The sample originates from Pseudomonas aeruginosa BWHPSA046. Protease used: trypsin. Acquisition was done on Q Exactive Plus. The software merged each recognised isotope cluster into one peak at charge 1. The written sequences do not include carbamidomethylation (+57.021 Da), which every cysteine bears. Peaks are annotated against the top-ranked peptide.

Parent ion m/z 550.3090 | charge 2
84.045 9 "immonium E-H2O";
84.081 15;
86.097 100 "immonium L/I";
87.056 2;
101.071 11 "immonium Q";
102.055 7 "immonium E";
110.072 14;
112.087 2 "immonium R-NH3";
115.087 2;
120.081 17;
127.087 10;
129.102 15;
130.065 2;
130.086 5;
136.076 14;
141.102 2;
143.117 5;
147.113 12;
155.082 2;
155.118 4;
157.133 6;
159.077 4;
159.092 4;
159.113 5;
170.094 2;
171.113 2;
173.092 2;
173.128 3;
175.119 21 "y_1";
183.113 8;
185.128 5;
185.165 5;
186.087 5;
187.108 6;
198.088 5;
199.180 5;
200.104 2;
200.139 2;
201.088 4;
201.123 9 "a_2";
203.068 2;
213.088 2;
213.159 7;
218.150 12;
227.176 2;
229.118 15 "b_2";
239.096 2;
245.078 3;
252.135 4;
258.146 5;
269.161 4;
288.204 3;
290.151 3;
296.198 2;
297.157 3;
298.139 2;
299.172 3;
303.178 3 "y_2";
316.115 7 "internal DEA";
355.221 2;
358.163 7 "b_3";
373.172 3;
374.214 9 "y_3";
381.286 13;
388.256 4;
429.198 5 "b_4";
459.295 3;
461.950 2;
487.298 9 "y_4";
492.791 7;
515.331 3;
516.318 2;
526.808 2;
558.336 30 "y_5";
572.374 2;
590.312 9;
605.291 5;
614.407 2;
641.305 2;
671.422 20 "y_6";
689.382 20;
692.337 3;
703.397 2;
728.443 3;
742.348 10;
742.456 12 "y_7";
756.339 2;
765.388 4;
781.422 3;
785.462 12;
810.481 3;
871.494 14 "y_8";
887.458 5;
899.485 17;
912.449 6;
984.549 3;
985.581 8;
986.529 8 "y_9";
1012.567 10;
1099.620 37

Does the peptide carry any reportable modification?
Modifications to report: none.

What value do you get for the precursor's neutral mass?
1098.603 Da, the result of (m/z minus 1.00728) times 2.

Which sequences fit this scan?
LDEALALAQR
Confidence in the match: secure